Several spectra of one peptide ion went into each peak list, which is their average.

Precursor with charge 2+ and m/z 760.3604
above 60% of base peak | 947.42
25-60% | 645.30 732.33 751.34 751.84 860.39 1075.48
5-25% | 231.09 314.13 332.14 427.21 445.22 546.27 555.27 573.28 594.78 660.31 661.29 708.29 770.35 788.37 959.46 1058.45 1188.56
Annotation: 546.27 is y4, 661.29 is y5 +D, 732.33 is y6 +A, 860.39 is y7 +Q, 947.42 is y8 +S, 1075.48 is y9 +Q, 1188.56 is y10 +L, 594.78 is y10 2+, 645.30 is y11 2+ +T, 231.09 is b2 +TE, 332.14 is b3 +T, 445.22 is b4 +L, 573.28 is b5 +Q, 660.31 is b6 +S, 788.37 is b7 +Q, 1058.45 is y9-NH3, 314.13 is b3-H2O, 427.21 is b4-H2O, 555.27 is b5-H2O, 770.35 is b7-H2O, 751.34 is parent-H2O 2+, 751.84 is parent-NH3 2+
Call: TETLQSQADSFHR
ID confidence: 99%
Modifications: none

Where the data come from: The sample was obtained from Zea mays. Fragmentation = CID.